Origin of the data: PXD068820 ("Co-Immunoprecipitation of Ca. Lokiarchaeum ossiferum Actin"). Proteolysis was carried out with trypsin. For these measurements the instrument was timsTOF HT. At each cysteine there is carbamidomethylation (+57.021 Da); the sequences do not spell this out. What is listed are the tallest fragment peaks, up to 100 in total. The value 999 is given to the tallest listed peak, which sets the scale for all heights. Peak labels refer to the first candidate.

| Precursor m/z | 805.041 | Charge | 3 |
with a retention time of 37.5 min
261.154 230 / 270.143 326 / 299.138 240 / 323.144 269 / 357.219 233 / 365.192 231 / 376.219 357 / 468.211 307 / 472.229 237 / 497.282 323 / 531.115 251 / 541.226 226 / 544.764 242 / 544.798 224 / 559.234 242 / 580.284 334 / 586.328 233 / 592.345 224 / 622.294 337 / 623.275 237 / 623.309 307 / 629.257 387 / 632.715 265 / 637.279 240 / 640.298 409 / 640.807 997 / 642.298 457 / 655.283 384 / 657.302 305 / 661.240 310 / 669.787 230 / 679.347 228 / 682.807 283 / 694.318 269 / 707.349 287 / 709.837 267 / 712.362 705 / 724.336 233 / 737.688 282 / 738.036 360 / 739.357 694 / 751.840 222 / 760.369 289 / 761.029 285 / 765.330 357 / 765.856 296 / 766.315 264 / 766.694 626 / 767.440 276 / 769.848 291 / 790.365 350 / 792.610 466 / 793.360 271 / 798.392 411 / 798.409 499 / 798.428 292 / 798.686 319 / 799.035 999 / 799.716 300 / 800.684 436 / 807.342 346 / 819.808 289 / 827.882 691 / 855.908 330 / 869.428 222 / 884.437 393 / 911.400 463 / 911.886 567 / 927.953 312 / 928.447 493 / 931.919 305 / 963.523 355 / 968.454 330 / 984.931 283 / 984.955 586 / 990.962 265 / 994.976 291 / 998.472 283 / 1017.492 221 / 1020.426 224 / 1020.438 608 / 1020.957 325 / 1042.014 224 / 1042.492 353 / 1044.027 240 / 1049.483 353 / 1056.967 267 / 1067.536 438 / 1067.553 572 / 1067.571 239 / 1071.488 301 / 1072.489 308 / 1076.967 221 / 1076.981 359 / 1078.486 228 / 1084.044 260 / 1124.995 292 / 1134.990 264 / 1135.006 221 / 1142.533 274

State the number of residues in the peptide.
A total of 20 residues.

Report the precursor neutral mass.
In daltons, 2412.101, from (m/z − 1.00728) × 3.

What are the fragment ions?
y2 261.15; y5 592.35; y7 884.44; y9 1142.53; y10²⁺ 640.30; y13²⁺ 827.88; y15²⁺ 927.95; y16²⁺ 984.96; y17²⁺ 1049.48; y18³⁺ 737.69; y19³⁺ 766.69; b5 559.23; b13²⁺ 765.33; b15²⁺ 911.40; b16²⁺ 984.93; b17²⁺ 1020.44; b18²⁺ 1076.98; y3-NH3 357.22; b5-H2O 541.23; b19-H2O²⁺ 1125.00; precursor-H2O³⁺ 799.04; y15²⁺ M+1 928.45

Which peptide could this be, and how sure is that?
#1 DSLENSLHTHHEEYEFAINK [firm]